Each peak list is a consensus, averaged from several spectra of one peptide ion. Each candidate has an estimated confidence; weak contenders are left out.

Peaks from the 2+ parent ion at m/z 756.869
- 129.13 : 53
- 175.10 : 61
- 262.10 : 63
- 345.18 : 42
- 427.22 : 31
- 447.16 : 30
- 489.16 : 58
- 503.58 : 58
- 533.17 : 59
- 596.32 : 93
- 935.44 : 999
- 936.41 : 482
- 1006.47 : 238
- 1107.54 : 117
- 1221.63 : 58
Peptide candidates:
1. GSFNTAPNQVHANR, probability 90%
PTMs: none; Chemical formula: C63H97N23O21; Backbone bonds with an ion: 6 of 13
Labelled peaks: 175.10: y1, 596.32: y5, 935.44: y8, 1006.47: y9, 503.58: y9²⁺, 1107.54: y10, 1221.63: y11, 489.16: b5-H2O, 936.41: y8 isotope

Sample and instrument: The sample under study is from Zea mays. Fragmentation: HCD. Expect fragment mass errors of up to 0.5 m/z.